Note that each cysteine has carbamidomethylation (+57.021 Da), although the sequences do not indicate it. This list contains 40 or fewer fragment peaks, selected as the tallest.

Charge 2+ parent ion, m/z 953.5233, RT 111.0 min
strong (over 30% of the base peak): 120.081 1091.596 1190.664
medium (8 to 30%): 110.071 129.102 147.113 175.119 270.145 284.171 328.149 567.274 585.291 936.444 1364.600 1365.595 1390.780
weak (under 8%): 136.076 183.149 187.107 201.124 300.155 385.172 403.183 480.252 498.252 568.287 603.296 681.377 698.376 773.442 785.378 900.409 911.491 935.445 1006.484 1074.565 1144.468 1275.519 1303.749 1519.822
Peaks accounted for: 175.119 is y1 +R | 681.377 is y6 | 1091.596 is y10 | 1190.664 is y11 +V | 1303.749 is y12 +I | 1390.780 is y13 +S | 1519.822 is y14 +Q(deam) | 201.124 is b2 +IS | 603.296 is b6 | 1074.565 is y10-NH3 | 270.145 is b3-H2O | 498.252 is b5-H2O | 585.291 is b6-H2O | 698.376 is b7-H2O | 187.107 is internal SV | 403.183 is internal SSVQ(deam) | 110.071 is imm H
Putative peptide: ISSVQ(deam)SIVPALEIANAHR - very high, 99%
Calculated mass: 1905.0320 Da
Precursor mass error: +0.0 ppm
Intensity explained: 54%
Protein: 60 kDa heat shock protein, mitochondrial (Hspd1, P63038)
Position in protein: 251-268
Organism: Mus musculus

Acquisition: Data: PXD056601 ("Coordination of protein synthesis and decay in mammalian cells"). Sample organism: Mus musculus. Digestion: trypsin. How were the spectra acquired? On Orbitrap Exploris 480, using HCD.